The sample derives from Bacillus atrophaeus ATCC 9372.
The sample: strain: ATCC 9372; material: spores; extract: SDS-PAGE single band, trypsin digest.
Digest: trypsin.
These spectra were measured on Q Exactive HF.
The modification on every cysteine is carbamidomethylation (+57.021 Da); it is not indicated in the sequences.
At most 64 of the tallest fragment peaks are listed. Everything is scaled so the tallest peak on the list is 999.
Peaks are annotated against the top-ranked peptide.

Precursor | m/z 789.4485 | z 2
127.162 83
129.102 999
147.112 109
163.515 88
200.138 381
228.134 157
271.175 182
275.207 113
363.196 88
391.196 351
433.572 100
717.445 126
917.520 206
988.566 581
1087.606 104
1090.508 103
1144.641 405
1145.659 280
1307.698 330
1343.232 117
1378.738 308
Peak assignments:
* 147.112 = y_1 +K
* 275.207 = y_2 +K
* 717.445 = y_6
* 917.520 = y_8 +EA
* 988.566 = y_9 +A
* 1144.641 = y_11 +GV
* 1307.698 = y_12 +Y
* 1378.738 = y_13 +A
* 200.138 = b_2 +AK
* 271.175 = b_3 +A
* 129.102 = y_1-18
* 228.134 = internal-GVA
* 391.196 = internal-AYGV
Putative peptide: AKAYGVAEAVELTKK
Assignment confidence: very strong, 99%
Modified residues: none
Molecular formula: C71H120N18O22
Precursor error: -0.0 ppm
Matched intensity: 82%
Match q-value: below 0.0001
Neutral mass: 1576.882 Da
Residues whose order the peaks leave open: A1-K2, G5-V6, E8-A9, V10-T13